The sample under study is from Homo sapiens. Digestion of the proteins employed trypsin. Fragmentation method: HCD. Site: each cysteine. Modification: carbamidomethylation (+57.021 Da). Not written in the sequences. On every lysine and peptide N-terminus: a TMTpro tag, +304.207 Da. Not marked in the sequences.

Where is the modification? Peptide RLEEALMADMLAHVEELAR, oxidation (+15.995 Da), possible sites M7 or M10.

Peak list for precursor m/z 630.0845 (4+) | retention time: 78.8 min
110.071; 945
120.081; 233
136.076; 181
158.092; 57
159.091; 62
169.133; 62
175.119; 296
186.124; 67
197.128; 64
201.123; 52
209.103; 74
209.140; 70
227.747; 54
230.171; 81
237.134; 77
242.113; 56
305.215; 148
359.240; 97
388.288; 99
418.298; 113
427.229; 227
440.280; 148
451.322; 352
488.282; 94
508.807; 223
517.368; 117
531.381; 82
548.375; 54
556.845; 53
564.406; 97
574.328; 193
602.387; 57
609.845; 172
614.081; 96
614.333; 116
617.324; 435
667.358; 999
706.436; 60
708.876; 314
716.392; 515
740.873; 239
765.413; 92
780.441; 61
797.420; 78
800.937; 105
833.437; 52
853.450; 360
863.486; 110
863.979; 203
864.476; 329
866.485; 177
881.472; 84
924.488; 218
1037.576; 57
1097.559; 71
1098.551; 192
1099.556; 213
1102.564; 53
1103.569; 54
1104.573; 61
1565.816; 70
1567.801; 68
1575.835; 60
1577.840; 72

On the basis of b7++ at 574.328, b8++ at 609.845 and b9++ at 667.358, the site that fits is M10, not M7. So it is M10: RLEEALMADM[Oxidation]LAHVEELAR.

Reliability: high
Peaks accounted for: H immonium = 110.071, y1-NH3+ = 158.092, y1+ = 175.119, internal-AH = 209.103, internal-HV-CO = 209.140, internal-HV = 237.134, whole tag = 305.215, y3+ = 359.240, y7++ = 427.229, y4+ = 488.282, b6++ = 508.807, b7++ = 574.328, b8++ = 609.845, precursor-CH4SO++++ = 614.081, precursor-CH4SO++++ iso1 = 614.333, y5+ = 617.324, b9++ = 667.358, y6+ = 716.392, b10++ = 740.873, b11++ = 797.420, y7+ = 853.450, y8+ = 924.488, y9+ = 1037.576